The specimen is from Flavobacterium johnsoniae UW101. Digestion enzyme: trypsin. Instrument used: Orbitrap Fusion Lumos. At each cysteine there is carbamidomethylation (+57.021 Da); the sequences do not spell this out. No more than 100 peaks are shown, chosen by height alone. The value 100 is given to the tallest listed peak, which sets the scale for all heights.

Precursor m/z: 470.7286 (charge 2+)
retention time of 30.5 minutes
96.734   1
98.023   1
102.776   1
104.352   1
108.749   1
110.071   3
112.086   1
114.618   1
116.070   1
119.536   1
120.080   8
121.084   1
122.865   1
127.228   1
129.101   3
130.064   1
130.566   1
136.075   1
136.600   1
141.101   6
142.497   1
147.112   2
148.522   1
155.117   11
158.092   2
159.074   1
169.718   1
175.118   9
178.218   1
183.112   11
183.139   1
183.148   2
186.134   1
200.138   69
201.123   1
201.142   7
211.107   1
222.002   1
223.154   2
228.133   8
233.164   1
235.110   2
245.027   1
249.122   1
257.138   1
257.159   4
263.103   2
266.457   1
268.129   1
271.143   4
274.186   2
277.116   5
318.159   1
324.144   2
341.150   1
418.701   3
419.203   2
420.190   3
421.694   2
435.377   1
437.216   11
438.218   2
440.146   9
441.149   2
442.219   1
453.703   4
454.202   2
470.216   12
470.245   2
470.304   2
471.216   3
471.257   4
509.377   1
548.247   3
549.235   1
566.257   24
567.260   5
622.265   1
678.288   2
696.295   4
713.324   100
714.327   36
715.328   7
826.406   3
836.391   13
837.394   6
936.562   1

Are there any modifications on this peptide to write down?
Yes, modified as follows: dioxidation on M5.

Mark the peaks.
- y1 +R, 175.118
- y2 +V, 274.186
- y3 +M(diox), 437.216
- y4 +E, 566.257
- y5 +F, 713.324
- y6 +I, 826.406
- b2 +NI, 228.133
- y1-NH3, 158.092
- y2-NH3, 257.159
- y3-H2O, 419.203
- y3-NH3, 420.190
- y4-H2O, 548.247
- y4-NH3, 549.235
- y5-NH3, 696.295
- b2-NH3, 211.107
- a2, 200.138
- int(M(diox)V-CO), 235.110
- int(FE-CO), 249.122
- int(M(diox)V), 263.103
- int(FE), 277.116
- int(FEM(diox)), 440.146
- Imm-R-NH3, 112.086
- Imm-F, 120.080
- Imm-F isotope, 121.084
- a2 isotope, 201.142
- y3 isotope, 438.218
- int(FEM(diox)) isotope, 441.149
- y4 isotope, 567.260
- y5 isotope, 714.327
- y5 2nd isotope, 715.328

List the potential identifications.
NIFEM(diox)VR - fairly confident

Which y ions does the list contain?
y1, y2, y3, y4, y5 and y6.

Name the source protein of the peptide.
Acetyl-coenzyme A carboxylase carboxyl transferase subunit alpha (accA, A5FNY7), residues 180 to 186.